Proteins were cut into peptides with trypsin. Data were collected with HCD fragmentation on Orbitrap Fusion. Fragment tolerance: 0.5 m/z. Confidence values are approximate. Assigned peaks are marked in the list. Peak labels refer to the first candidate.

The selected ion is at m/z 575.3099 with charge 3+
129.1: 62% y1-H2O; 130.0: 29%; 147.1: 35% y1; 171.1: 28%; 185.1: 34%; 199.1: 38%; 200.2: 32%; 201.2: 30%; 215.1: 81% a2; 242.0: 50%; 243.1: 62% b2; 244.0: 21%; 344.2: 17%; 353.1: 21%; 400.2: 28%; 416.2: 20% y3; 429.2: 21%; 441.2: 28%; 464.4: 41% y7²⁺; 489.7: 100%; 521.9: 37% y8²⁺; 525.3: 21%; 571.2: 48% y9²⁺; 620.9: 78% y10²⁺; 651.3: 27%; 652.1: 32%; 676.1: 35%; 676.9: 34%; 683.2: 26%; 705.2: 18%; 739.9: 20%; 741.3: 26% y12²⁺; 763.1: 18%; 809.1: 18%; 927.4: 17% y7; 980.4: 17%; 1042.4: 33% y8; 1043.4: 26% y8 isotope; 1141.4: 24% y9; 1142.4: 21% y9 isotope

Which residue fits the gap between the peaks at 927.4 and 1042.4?
That is a gap of 115.0, so it matches aspartate (D) (residue mass 115.0).

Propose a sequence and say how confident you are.
1. ELLQVVDENMHLRK	almost certain, 99%

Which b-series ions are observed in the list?
b2.

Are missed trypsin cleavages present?
The sequence shows 1: after R13.

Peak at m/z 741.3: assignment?
m/z 741.3, ion y12²⁺, the last 12 residues (LQVVDENMHLRK), charge 2+.